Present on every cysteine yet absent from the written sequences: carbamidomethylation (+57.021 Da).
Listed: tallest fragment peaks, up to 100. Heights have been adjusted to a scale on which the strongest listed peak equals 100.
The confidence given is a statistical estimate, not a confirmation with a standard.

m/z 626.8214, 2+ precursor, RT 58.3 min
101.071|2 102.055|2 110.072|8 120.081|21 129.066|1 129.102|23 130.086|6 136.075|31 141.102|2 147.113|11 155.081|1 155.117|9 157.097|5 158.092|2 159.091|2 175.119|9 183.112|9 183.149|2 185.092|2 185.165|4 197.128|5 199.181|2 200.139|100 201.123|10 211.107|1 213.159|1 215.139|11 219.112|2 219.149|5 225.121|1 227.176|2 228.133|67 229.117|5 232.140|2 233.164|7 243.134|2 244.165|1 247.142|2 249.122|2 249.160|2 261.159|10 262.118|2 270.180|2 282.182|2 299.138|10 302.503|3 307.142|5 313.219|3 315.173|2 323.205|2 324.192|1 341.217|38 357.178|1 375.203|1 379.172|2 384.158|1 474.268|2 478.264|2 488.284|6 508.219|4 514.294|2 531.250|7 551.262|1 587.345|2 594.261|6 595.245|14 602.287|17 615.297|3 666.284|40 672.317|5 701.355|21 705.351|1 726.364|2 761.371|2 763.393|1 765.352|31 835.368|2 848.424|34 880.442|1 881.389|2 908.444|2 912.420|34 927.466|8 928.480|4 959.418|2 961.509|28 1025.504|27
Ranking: {"NILFVASEM[Oxidation]GR": 0.99}
Theoretical neutral mass: 1251.6282 Da
Mass error: +0.1 ppm
Bonds covered: 9 of 10
Precursor neutral mass: 1251.628 Da
Residues the ladder does not order: N1-I2
Explained peaks:
- 175.119: y1
- 232.140: y2
- 379.172: y3
- 508.219: y4
- 595.245: y5
- 666.284: y6
- 765.352: y7
- 912.420: y8
- 1025.504: y9
- 228.133: b2
- 341.217: b3
- 488.284: b4
- 158.092: y1-17
- 531.250: y5-64
- 602.287: y6-64
- 701.355: y7-64
- 848.424: y8-64
- 961.509: y9-64
- 211.107: b2-17
- 323.205: b3-18
- 324.192: b3-17
- 200.139: a2
- 313.219: a3
- 199.181: IL-28 internal
- 219.149: FV-28 internal
- 227.176: IL internal
- 233.164: LF-28 internal
- 247.142: FV internal
- 261.159: LF internal
- 102.055: immonium E
- 120.081: immonium F

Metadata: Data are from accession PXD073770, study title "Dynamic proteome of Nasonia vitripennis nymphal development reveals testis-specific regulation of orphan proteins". The sample under study is from Nasonia vitripennis. The protease used was trypsin. The instrument used was Q Exactive HF.